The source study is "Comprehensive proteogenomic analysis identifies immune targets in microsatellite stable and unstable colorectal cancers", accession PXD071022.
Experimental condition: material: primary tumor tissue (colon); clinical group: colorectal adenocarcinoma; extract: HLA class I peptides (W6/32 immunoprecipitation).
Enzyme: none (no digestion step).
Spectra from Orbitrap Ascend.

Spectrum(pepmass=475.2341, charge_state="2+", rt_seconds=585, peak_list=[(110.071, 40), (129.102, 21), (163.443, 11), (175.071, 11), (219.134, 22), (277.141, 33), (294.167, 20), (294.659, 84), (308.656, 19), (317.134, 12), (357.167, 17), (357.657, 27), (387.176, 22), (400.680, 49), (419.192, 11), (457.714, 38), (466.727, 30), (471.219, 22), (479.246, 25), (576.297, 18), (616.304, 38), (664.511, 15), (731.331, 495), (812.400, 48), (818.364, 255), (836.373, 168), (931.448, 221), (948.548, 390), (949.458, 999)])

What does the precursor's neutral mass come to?
The neutral mass is 948.454 Da, from (m/z − 1.00728) × 2.

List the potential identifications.
1. HRQGHDSL 99%

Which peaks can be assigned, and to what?
219.134 y2 +SL; 471.219 y4 +HD; 812.400 y7 +RQG; 294.167 b2 +HR; 479.246 b4 +QG; 616.304 b5 +H; 308.656 b5 2+; 731.331 b6 +D; 818.364 b7 +S; 277.141 b2-NH3; 357.167 b6-H2O 2+; 357.657 b6-NH3 2+; 400.680 b7-H2O 2+; 949.458 p; 110.071 Imm-H

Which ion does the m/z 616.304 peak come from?
What appears at m/z 616.304 is b5, namely the first 5 residues (HRQGH), charge 1+.

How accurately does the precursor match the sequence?
From the calculated m/z, 475.2336, an error of +1.1 ppm follows.